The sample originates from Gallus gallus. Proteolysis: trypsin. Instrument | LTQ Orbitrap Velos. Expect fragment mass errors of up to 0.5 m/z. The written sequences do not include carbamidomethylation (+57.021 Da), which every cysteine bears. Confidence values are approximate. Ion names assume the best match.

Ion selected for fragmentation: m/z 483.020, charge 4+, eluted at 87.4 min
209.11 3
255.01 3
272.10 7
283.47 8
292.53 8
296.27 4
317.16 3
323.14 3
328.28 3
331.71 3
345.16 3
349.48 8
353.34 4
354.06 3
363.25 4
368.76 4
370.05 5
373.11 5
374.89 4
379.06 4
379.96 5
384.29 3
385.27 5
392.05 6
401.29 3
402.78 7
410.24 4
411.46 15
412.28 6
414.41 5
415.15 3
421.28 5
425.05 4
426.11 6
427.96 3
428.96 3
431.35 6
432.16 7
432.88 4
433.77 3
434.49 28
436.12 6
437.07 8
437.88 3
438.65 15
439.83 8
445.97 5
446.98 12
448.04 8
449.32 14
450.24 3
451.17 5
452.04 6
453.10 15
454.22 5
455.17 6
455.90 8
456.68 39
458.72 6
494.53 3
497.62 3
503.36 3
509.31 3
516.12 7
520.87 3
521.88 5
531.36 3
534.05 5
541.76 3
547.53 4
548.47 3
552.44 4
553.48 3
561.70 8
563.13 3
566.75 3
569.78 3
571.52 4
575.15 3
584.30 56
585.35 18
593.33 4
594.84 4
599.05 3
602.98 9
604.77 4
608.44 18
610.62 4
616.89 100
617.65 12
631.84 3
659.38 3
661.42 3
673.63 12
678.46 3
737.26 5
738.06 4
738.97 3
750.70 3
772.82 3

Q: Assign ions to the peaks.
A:
m/z 616.89: b(10)²⁺
m/z 584.30: y(5)
m/z 585.35: y(5) iso1
m/z 673.63: b(11)²⁺
m/z 349.48: y(6)²⁺
m/z 272.10: y(2)
m/z 385.27: y(3)

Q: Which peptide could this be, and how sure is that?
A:
- LYRLDLSENQIQAIPR (95%)